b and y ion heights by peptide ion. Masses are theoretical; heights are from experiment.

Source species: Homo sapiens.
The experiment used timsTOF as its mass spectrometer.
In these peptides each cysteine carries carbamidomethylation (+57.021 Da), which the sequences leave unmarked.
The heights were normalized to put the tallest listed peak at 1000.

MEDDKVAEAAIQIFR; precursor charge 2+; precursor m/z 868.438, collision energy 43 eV
322.187(312) y2,
376.117(468) b3,
491.144(560) b4,
563.330(514) y4,
619.239(716) b5,
676.414(679) y5,
718.308(752) b6,
747.451(1000) y6,
789.345(587) b7,
818.488(761) y7,
918.387(459) b8,
947.531(826) y8,
989.424(119) b9,
1018.568(707) y9,
1117.636(578) y10,
1173.546(303) b11

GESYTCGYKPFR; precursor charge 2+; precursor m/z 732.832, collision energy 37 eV
419.240(667) y3,
547.335(583) y4,
710.398(1000) y5,
767.420(552) y6,
927.451(781) y7,
1028.498(344) y8,
1191.562(552) y9,
1278.594(542) y10

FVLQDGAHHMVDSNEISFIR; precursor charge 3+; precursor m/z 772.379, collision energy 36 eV
247.144(650) b2,
360.228(274) b3,
435.271(369) y3,
503.249(229) b9++,
522.303(554) y4,
568.769(542) b10++,
590.304(471) y10++,
603.314(280) b5,
618.303(535) b11++,
635.388(1000) y5,
675.817(57) b12++,
719.333(751) b13++,
724.354(529) y12++,
731.372(376) b7,
764.430(338) y6,
776.354(369) b14++,
792.883(350) y13++,
840.875(312) b15++,
856.912(994) y15++,
868.431(357) b8,
878.473(503) y7,
914.426(618) y16++,
965.505(268) y8,
978.455(458) y17++,
1005.490(293) b9,
1034.997(644) y18++,
1080.532(312) y9,
1084.531(293) y19++,
1179.600(841) y10,
1310.641(363) y11,
1447.700(229) y12

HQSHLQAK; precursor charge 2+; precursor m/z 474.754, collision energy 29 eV
266.125(1000) b2,
346.208(450) y3,
353.157(432) b3,
459.293(478) y4,
490.216(685) b4,
596.352(648) y5,
603.300(964) b5,
683.383(658) y6,
731.358(748) b6,
802.395(406) b7,
811.442(585) y7

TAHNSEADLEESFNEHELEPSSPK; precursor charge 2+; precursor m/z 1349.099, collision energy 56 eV
515.282(548) y5,
640.269(548) b6,
644.325(679) y6,
826.333(1000) b8,
1152.553(667) y10,
1197.502(583) b11

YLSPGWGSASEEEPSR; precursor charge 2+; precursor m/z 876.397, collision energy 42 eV
359.204(930) y3,
518.261(1000) b5,
617.289(558) y5,
904.401(116) y8,
1048.454(407) y10,
1234.533(128) y11,
1264.548(570) b12,
1291.555(698) y12,
1388.608(779) y13

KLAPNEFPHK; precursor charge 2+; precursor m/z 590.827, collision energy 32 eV
284.172(672) y2,
313.223(718) b3,
381.224(214) y3,
524.319(153) b5,
528.293(1000) y4,
653.362(672) b6,
657.336(321) y5,
771.378(336) y6,
800.430(359) b7,
868.431(931) y7,
897.483(458) b8,
939.468(954) y8,
1034.542(267) b9,
1052.552(214) y9

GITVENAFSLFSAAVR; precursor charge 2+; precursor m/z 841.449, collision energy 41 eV
371.229(814) b4,
416.262(1000) y4,
500.271(837) b5,
650.362(151) y6,
832.420(768) b8,
850.478(430) y8,
997.547(791) y9,
1068.584(732) y10,
1511.785(744) y14

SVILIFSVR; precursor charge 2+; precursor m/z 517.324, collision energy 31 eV
300.192(379) b3,
361.219(924) y3,
413.276(735) b4,
508.288(530) y4,
621.372(727) y5,
734.456(826) y6,
847.540(1000) y7

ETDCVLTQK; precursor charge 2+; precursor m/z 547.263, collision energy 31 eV
376.219(831) y3,
489.303(591) y4,
506.155(345) b4,
588.372(1000) y5,
605.224(859) b5,
748.402(444) y6,
863.429(486) y7,
964.477(401) y8

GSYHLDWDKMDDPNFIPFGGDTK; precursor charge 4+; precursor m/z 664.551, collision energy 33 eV
558.267(275) b5,
624.299(53) y6,
673.294(372) b6,
721.352(396) y7,
732.298(411) b12++,
837.846(1000) b14++,
974.400(357) b8

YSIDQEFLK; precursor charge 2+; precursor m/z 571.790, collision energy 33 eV
407.265(654) y3,
479.214(476) b4,
536.308(335) y4,
664.366(267) y5,
779.393(1000) y6,
883.383(246) b7,
892.477(366) y7,
979.509(304) y8

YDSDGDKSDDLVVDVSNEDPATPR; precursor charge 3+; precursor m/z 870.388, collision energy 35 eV
272.172(492) y2,
541.309(557) y5,
606.239(734) b11++,
650.312(581) y12++,
655.773(968) b12++,
656.336(73) y6,
705.307(823) b13++,
762.820(581) b14++,
785.379(395) y7,
812.355(1000) b15++,
899.422(597) y8,
977.413(194) b18++,
986.454(637) y9,
1034.927(81) b19++,
1085.522(492) y10,
1169.496(419) b22++,
1200.549(879) y11,
1211.470(145) b11,
1299.618(242) y12,
1310.538(589) b12

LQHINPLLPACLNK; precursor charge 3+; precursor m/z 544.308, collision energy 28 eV
303.672(188) b5++,
351.684(422) y6++,
352.198(303) b6++,
374.240(147) y3,
379.209(179) b3,
408.226(190) y7++,
408.740(230) b7++,
465.282(337) b8++,
492.293(234) b4,
534.270(136) y4,
605.308(103) y5,
606.336(569) b5,
702.360(1000) y6,
703.389(176) b6,
815.444(214) y7,
816.473(487) b7,
929.557(114) b8